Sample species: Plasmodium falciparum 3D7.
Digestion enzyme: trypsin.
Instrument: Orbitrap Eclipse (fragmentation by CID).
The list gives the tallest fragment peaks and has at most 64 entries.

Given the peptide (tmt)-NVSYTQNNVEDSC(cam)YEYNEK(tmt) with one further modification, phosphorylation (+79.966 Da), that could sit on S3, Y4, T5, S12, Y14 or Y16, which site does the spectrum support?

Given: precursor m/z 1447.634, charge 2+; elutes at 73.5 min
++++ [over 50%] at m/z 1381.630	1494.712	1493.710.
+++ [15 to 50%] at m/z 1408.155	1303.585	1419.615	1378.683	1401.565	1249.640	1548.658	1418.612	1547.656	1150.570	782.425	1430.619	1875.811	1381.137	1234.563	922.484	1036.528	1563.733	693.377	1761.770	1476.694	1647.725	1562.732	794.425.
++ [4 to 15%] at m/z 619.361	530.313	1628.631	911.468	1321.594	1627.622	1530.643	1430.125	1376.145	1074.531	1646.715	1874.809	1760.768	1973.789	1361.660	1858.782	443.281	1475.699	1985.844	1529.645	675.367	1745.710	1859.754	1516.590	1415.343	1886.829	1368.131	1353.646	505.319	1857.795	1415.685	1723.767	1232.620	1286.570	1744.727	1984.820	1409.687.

Fits S12, not Y14: y6 at 1074.531 and y7 at 1234.563. y4 at 782.425, y5 at 911.468 and y7 at 1234.563: consistent with S12, not with Y16. A modification at S12 accounts for b10 at 1378.683, y8 at 1401.565 and b11 at 1493.710, whereas one at T5 does not. Position of the modification: S12. Written out: (tmt)-NVSYTQNNVEDS(ph)C(cam)YEYNEK(tmt).

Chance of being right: 0.99
Matched peaks: 443.281 b2; 505.319 y2; 530.313 b3; 619.361 y3; 675.367 b4-H2O; 693.377 b4; 782.425 y4; 794.425 b5; 911.468 y5; 922.484 b6; 1036.528 b7; 1074.531 y6; 1150.570 b8; 1232.620 b9-NH3; 1234.563 y7; 1249.640 b9; 1303.585 y8-H3PO4; 1361.660 b10-NH3; 1378.683 b10; 1401.565 y8; 1418.612 y9-H3PO4; 1419.615 y9-H3PO4 13C; 1475.699 b11-H2O; 1476.694 b11-NH3; 1493.710 b11; 1494.712 b11 13C; 1516.590 y9; 1547.656 y10-H3PO4; 1548.658 y10-H3PO4 13C; 1562.732 b12-H3PO4; 1563.733 b12-H3PO4 13C; 1627.622 y10-H2O; 1628.631 y10-H2O 13C; 1646.715 y11-H3PO4; 1647.725 y11-H3PO4 13C; 1760.768 y12-H3PO4; 1761.770 y12-H3PO4 13C; 1874.809 y13-H3PO4